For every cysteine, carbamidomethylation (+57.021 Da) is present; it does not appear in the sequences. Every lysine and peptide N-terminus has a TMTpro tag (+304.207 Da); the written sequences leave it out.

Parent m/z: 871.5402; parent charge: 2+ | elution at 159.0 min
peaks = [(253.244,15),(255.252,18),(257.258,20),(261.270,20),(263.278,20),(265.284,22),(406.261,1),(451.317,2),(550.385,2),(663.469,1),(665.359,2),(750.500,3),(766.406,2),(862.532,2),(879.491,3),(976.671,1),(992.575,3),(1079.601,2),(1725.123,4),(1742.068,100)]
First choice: TMQTLLSLVK (prob. 0.90)
Modifications: only the fixed ones
Error: -0.6 ppm
Matched intensity: 51%
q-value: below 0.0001
Precursor neutral mass: 1741.066 Da
Annotation: precursor 1742.068; y4 750.500; b6 992.575; b5 879.491; y1 451.317; precursor-H2O 2+ 862.532; b4 766.406; y2 550.385; b7 1079.601; b3 665.359; y6 976.671; b1 406.261; y3 663.469

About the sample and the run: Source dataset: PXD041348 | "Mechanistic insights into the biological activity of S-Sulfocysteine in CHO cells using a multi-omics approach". Source species: Cricetulus griseus. Sample conditions: run type: fraction series; strain: CHO-K1 GS; material: cells; extract: tryptic peptides, high pH reversed-phase fraction; fraction: fraction 4. Proteins were subjected to digestion with trypsin. Data acquired on timsTOF Pro.